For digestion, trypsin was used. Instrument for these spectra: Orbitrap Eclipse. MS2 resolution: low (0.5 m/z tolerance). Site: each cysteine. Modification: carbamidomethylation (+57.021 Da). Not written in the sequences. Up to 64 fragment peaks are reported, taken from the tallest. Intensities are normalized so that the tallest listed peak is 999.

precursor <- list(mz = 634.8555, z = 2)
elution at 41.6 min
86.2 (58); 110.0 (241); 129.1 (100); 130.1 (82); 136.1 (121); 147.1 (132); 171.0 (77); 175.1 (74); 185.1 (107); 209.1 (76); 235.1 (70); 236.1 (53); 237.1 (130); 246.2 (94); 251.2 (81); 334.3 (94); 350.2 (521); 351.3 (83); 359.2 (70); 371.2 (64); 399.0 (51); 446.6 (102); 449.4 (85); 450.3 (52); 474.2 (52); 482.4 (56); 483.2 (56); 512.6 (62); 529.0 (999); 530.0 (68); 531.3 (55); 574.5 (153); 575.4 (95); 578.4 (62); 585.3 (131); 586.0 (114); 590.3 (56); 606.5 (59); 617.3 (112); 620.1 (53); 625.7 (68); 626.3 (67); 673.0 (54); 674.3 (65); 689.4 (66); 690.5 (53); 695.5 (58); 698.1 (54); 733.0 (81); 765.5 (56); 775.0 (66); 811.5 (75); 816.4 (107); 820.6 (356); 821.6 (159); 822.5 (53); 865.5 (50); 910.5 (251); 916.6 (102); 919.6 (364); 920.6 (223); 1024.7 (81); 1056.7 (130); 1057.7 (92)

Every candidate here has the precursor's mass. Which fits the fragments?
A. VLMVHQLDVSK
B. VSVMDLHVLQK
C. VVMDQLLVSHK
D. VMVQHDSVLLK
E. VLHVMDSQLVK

E. Match counts for b and y ions: 6 for A, 2 for B, 3 for C, 5 for D and 15 for E.

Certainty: 99%
Peak assignments: y1 at 147.1, y2 at 246.2, y5 at 574.5, y6 at 689.4, y7 at 820.6, y8 at 919.6, y9 at 1056.7, y9++ at 529.0, y10++ at 585.3, b3 at 350.2, b4 at 449.4, b6 at 695.5, b8 at 910.5, y1-H2O at 129.1, immonium L/I at 86.2, immonium H at 110.0, b3 iso1 at 351.3, y7 iso1 at 821.6, y8 iso1 at 920.6, y9 iso1 at 1057.7